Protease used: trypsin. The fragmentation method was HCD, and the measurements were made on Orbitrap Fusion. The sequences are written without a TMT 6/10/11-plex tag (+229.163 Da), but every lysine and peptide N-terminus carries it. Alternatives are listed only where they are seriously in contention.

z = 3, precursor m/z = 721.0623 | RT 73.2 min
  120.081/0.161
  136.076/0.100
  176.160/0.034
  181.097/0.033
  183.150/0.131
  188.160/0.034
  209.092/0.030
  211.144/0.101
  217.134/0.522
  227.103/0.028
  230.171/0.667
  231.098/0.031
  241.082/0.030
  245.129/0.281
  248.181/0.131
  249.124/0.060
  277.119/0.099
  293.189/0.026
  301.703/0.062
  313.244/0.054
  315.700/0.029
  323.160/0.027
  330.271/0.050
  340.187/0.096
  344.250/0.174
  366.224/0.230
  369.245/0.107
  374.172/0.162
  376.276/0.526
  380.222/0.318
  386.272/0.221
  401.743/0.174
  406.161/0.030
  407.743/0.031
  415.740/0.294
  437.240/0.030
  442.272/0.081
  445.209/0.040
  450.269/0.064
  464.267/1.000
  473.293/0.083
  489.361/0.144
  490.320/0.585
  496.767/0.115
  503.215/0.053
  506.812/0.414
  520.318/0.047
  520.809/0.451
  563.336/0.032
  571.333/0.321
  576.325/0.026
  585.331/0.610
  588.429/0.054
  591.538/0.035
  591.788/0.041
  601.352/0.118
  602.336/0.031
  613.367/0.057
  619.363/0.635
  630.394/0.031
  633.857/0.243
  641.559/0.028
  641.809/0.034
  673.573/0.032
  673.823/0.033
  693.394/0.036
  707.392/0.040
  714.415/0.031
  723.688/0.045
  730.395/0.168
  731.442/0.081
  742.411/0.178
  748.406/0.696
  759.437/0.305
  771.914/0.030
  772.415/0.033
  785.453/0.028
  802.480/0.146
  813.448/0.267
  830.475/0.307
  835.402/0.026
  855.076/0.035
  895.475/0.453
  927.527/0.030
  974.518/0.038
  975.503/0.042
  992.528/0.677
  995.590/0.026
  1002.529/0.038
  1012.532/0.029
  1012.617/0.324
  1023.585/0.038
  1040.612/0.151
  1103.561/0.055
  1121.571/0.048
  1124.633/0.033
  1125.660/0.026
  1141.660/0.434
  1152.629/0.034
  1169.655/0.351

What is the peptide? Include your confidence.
{"RPFEAPLEPFEENK": "confident, 99%"}

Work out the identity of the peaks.
120.08,imm(F)
183.15,int(PL-CO)
209.09,int(EP-H2O)
211.14,int(PL)
217.13,int(PF-CO)
227.10,int(EP)
230.17,tag ion
245.13,int(PF)
249.12,int(FE-CO)
277.12,int(FE)
315.70,b3²⁺
340.19,int(PLE)
374.17,int(PFE)
376.28,y1
380.22,b4²⁺
386.27,b1
406.16,int(FEE)
415.74,b5²⁺
437.24,int(PLEP)
445.21,int(PFEA)
464.27,b6²⁺
473.29,y2-NH3
490.32,y2
496.77,y6²⁺
503.22,int(EPFE)
520.81,b7²⁺
576.33,b8-H2O²⁺
585.33,b8²⁺
601.35,y3-H2O
602.34,y3-NH3
613.37,b3-NH3
619.36,y3
630.39,b3
633.86,b9²⁺
707.39,b10²⁺
730.40,y4-H2O
731.44,a4
742.41,b4-NH3
748.41,y4
759.44,b4
771.91,b11²⁺
772.42,b11²⁺+i
802.48,a5
813.45,b5-NH3
830.48,b5
895.48,y5
927.53,b6
974.52,y6-H2O
975.50,y6-NH3
992.53,y6
1012.62,a7
1023.59,b7-NH3
1040.61,b7
1103.56,y7-H2O
1121.57,y7
1141.66,a8
1152.63,b8-NH3
1169.66,b8